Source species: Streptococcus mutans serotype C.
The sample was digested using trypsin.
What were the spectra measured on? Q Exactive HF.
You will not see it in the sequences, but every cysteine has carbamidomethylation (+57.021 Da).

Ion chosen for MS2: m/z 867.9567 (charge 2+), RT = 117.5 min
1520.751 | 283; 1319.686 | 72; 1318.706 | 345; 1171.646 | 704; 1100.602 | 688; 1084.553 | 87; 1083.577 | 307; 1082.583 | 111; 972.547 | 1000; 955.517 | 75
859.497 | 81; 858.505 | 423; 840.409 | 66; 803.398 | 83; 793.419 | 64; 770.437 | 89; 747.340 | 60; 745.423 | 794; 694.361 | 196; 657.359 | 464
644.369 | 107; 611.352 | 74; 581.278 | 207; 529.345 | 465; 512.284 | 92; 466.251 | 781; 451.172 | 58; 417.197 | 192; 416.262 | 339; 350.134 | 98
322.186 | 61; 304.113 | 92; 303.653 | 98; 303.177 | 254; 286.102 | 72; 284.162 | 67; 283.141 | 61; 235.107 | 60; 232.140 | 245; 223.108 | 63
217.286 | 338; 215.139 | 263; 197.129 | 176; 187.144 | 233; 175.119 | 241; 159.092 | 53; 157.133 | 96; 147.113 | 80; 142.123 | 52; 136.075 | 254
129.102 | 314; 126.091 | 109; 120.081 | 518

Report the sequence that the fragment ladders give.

Precursor: m/z 867.9567; charge: 2+; neutral mass: 1733.899 Da.

With water plus a proton (19.018) as the starting point, the y ladder from the C-terminus reads:
y1 175.119: +156.101 = R
y2 232.140: +57.021 = G
y3 303.177: +71.037 = A
y4 416.262: +113.085 = L/I
y5 529.345: +113.083 = L/I
y6 644.369: +115.024 = D
y7 745.423: +101.054 = T
y8 858.505: +113.082 = L/I
y9 972.547: +114.042 = N
y10 1100.602: +128.055 = Q
y11 1171.646: +71.044 = A
y12 1318.706: +147.060 = F
y14 1520.751: +202.045 = a gap that fits D + S (order open)
Last y ion to MH+: 214.16 = an unread stretch

In the b series, reading runs from the N-terminus and begins at a proton (1.007):
b2 215.139: +214.132 = a gap that fits L/I + T (order open)
b4 417.197: +202.058 = a gap that fits A + M, or D + S (order open)

The steps fix [214.132 Da][202.058 Da]FAQNLTDLLAGR, where a mass stands for residues that they leave open. Read L as L or I.

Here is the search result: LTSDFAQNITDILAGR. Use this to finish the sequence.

214.132: LT, 214.132 by calculation
202.058: SD, 202.059 by calculation
Calculated mass 1733.895 Da; observed 1733.899 Da.

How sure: secure, 99%
Annotated peaks: y1 175.119, y2 232.140, y3 303.177, y4 416.262, y5 529.345, y6 644.369, y7 745.423, y8 858.505, y9 972.547, y10 1100.602, y11 1171.646, y12 1318.706, y14 1520.751, b2 215.139, b4 417.197, y9-NH3 955.517, y10-H2O 1082.583, y10-NH3 1083.577, b2-H2O 197.129, b3-H2O 284.162, a2 187.144, int. TSD-H2O 286.102, int. TSD 304.113, int. SDF 350.134, F immonium 120.081